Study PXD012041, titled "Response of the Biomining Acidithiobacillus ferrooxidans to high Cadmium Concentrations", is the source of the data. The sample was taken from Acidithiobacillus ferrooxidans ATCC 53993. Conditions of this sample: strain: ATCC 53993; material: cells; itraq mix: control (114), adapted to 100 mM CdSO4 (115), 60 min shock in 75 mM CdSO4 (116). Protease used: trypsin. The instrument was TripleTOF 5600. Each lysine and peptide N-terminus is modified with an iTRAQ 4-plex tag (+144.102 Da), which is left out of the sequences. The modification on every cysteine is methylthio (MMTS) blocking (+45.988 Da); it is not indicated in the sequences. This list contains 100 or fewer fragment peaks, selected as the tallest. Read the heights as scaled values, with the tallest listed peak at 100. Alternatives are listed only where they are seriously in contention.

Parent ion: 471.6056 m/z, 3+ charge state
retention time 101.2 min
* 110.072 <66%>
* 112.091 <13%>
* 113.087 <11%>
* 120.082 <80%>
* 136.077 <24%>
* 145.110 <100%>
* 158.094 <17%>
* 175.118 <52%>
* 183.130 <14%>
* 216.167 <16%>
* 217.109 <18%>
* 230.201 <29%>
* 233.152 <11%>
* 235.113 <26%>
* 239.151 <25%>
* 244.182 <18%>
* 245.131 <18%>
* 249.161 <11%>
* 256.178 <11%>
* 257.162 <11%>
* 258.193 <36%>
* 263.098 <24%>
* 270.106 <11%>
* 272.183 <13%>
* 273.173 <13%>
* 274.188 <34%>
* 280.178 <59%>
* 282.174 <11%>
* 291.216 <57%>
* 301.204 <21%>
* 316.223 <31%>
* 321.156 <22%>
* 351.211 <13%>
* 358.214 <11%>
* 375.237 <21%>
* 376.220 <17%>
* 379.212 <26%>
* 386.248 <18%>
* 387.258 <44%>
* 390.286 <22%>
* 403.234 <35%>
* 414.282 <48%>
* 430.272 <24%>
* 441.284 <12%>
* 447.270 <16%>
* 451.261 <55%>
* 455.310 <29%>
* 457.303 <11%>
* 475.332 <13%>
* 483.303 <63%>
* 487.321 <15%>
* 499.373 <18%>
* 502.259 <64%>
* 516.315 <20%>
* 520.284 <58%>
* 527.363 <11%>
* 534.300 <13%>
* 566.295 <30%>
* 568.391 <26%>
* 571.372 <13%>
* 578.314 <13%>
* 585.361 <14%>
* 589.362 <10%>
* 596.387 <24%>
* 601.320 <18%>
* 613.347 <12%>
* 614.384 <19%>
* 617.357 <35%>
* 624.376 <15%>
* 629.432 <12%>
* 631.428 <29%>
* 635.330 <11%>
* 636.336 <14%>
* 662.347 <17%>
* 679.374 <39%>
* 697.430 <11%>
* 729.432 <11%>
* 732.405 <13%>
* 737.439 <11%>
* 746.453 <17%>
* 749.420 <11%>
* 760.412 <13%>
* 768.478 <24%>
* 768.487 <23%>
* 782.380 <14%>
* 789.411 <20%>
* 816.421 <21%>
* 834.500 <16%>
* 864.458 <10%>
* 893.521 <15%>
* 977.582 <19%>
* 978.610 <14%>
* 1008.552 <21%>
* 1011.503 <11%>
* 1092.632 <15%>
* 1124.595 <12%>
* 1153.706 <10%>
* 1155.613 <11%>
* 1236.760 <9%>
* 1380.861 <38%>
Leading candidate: IFDFDALKR (near certain)
Modified residues: only the fixed ones; Molecular formula: C61[13C]6H105N15[15N]2O16; Monoisotopic mass: 1411.8067 Da; Mass error: -8.3 ppm; Bonds covered: 6 of 8; Measured neutral mass: 1411.795 Da
Annotated peaks: 175.118 -> y1 +R; 631.428 -> y4 +ALK; 316.223 -> y4^2+; 746.453 -> y5 +D; 893.521 -> y6 +F; 447.270 -> y6^2+; 1008.552 -> y7 +D; 1155.613 -> y8 +F; 578.314 -> y8^2+; 258.193 -> b1 +I; 520.284 -> b3 +FD; 782.380 -> b5 +FD; 158.094 -> y1-17; 729.432 -> y5-17; 387.258 -> b2-18; 230.201 -> a1; 120.082 -> imm F